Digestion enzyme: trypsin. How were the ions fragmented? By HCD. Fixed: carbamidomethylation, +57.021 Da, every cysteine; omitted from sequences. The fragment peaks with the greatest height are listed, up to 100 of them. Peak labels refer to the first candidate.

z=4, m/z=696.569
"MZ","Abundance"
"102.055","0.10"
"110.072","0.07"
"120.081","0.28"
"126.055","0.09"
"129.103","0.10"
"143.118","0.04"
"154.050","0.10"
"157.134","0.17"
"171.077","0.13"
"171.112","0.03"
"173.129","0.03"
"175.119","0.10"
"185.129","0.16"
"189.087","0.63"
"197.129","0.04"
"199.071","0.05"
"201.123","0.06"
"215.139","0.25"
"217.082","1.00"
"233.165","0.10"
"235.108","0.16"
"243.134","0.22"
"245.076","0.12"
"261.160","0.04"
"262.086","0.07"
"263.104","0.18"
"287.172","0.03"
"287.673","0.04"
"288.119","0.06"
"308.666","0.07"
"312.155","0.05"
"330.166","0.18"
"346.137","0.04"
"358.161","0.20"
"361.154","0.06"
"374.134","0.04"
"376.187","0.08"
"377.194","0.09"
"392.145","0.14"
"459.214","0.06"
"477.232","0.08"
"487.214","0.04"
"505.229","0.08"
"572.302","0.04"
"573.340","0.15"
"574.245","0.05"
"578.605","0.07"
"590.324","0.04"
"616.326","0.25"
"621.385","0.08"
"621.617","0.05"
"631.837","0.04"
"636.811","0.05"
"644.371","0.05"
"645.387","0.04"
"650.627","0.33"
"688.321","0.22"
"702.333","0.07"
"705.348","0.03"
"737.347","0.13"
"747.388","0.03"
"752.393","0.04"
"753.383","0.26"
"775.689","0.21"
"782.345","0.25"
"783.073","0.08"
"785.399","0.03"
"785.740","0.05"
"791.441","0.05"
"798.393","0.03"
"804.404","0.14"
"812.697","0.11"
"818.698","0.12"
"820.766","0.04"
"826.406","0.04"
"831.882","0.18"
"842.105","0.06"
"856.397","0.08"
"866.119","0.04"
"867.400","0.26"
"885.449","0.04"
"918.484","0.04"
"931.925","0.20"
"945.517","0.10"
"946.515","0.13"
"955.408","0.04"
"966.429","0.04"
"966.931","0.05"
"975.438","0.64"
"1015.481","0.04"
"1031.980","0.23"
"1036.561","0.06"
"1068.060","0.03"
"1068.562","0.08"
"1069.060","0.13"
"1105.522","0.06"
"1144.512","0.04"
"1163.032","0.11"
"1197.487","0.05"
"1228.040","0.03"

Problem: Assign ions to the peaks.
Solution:
y1 +R: 175.119
y5: 616.326
y5²⁺: 308.666
y6 +H: 753.383
y6²⁺: 377.194
y8 +FD: 1015.481
y9 +E: 1144.512
y10²⁺ +K: 636.811
y11²⁺ +M: 702.333
y12²⁺ +C: 782.345
y13²⁺ +V: 831.882
y14²⁺ +A: 867.400
y14³⁺: 578.605
y15²⁺ +E: 931.925
y15³⁺: 621.617
y16²⁺ +S: 975.438
y16³⁺: 650.627
y17²⁺ +L: 1031.980
y17³⁺: 688.321
y18²⁺ +F: 1105.522
y18³⁺: 737.347
y19²⁺ +D: 1163.032
y19³⁺: 775.689
y20³⁺ +E: 818.698
y21³⁺ +L: 856.397
b2 +SE: 217.082
b3 +L: 330.166
b4 +E: 459.214
y16-H2O²⁺: 966.429
y16-NH3²⁺: 966.931
b2-H2O: 199.071
b3-H2O: 312.155
a2: 189.087
internal-AV-CO: 143.118
internal-AV: 171.112
internal-LS-CO: 173.129
internal-LS: 201.123
internal-EL-CO: 215.139
internal-FL-CO: 233.165
internal-DF-CO: 235.108
internal-EL: 243.134
internal-ED: 245.076
internal-FL: 261.160
internal-DF: 263.104
internal-SEA: 288.119
internal-LED: 358.161
internal-EDF-H2O: 374.134
internal-DFL: 376.187
internal-EDF: 392.145
internal-FLSE: 477.232
internal-LEDF: 505.229
imm(E): 102.055
imm(H): 110.072
imm(F): 120.081

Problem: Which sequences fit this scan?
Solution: SELEDFLSEAVCMKEFDHPNVMR
Certainty: high

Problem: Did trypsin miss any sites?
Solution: Missed cleavage count: 1; located after K14.

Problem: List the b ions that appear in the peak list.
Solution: b2, b3 and b4.

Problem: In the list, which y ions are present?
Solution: y1, y5, y6, y8, y9, y10, y11, y12, y13, y14, y15, y16, y17, y18, y19, y20 and y21.

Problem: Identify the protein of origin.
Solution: Tyrosine-protein kinase receptor UFO (AXL, P30530), residues 577 to 599.